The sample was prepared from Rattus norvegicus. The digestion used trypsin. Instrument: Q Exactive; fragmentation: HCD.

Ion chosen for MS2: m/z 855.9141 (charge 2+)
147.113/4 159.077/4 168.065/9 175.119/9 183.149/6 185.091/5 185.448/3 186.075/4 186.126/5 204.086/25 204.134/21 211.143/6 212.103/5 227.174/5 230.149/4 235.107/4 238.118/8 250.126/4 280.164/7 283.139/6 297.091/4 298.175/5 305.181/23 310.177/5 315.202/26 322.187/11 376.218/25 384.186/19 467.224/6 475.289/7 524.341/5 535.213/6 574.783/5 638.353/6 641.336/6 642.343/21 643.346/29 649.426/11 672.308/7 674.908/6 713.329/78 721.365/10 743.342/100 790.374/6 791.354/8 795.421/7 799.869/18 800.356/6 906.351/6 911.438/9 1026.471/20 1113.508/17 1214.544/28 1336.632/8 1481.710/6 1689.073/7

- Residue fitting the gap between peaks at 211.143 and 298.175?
  With a residue mass of 87.032, serine (S) matches the gap of 87.032.

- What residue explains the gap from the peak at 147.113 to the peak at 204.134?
  The gap comes to 57.021. The residue that fits is glycine (G), residue mass 57.021.

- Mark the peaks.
  y1 147.113; y2 204.134; y3 305.181; y4 376.218; y5 475.289; y6 638.353; y9 911.438; y10 1026.471; y11 1113.508; y12 1214.544; b2 211.143; b3 298.175; y16-H2O++ 790.374; b3-H2O 280.164; a2 183.149; int PSAQ 384.186

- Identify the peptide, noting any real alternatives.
  LPSAQTSN[Deamidated]GTDYVATGK - near certain

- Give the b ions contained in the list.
  b2 and b3.

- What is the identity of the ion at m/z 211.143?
  Ion b2 is the peak at m/z 211.143: the first 2 residues (LP), charge 1+.

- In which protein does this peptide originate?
  Proline-rich coiled-coil 2C (Prrc2c, A0ABK0LXS5), residues 1924 to 1940.